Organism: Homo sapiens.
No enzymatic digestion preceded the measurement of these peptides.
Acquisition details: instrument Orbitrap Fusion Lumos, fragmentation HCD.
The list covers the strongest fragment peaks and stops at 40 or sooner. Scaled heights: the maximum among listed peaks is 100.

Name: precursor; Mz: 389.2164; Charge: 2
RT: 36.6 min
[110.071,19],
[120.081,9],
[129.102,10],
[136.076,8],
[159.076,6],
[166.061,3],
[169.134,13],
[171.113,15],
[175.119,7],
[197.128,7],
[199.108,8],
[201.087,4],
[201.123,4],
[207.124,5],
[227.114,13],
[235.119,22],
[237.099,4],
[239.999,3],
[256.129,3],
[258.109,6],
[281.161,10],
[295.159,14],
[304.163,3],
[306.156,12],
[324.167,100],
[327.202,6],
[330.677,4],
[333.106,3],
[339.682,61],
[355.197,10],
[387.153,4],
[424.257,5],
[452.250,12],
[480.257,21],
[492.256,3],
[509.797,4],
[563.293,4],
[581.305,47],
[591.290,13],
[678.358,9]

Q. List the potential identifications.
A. VPTGVPHA (very high)

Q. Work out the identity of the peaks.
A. 110.071 H immonium, 159.076 internal-TG, 169.134 a2, 171.113 internal-PT-CO, 197.128 b2, 199.108 internal-PT, 207.124 internal-PH-CO, 227.114 y2, 235.119 internal-PH, 256.129 internal-PTG, 306.156 y3-H2O, 324.167 y3, 327.202 a4, 330.677 y7-H2O 2+, 339.682 y7 2+, 355.197 b4, 452.250 internal-PTGVP, 480.257 y5, 563.293 y6-H2O, 581.305 y6, 678.358 y7

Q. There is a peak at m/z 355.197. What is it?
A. m/z 355.197 is identified as b4, representing the first 4 residues (VPTG), charge 1+.